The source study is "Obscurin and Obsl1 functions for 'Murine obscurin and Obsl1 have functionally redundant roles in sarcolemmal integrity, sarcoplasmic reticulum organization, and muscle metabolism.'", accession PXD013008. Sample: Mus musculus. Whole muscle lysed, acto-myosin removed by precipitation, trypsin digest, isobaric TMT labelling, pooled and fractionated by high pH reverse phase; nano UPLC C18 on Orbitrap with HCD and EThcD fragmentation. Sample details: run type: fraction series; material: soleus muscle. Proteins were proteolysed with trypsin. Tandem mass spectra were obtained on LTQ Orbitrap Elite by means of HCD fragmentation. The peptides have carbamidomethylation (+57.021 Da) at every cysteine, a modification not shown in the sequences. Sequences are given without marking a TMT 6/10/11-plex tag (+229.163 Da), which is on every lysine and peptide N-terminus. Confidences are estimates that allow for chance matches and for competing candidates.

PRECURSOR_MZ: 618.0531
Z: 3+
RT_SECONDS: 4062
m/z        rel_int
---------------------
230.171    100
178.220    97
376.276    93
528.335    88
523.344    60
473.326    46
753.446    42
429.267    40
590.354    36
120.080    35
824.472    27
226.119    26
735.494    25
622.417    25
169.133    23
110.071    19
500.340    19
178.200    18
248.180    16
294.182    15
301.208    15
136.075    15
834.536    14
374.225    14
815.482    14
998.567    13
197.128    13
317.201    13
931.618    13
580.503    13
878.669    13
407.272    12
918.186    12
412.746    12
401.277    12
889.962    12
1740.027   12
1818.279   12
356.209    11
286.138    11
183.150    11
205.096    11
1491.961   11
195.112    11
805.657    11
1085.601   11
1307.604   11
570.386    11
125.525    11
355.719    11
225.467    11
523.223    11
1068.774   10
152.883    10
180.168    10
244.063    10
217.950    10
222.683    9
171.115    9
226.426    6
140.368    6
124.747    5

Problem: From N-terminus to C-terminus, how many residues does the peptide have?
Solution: Its length is 13 residues.

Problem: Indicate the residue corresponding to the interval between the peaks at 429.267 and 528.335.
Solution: Taking the difference yields 99.068, in agreement with valine (V), residue mass 99.068.

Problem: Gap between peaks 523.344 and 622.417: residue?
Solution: Spacing 99.073 -> valine (V), residue mass 99.068.

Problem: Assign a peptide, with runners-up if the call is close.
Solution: AQVPQAPPVLVFK
Chance of being right: 99%

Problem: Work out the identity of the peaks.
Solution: 120.080 = imm. F | 230.171 = cleaved tag | 294.182 = int. PPV | 301.208 = b1+ | 376.276 = y1+ | 429.267 = b2+ | 500.340 = a3+ | 523.344 = y2+ | 528.335 = b3+ | 622.417 = y3+ | 735.494 = y4+ | 753.446 = b5+ | 931.618 = y6+

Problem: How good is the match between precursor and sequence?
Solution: Calculated m/z: 618.0535; error: -0.7 ppm.

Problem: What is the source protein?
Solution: Aspartate aminotransferase, cytoplasmic (Got1, P05201), residues 8 to 20.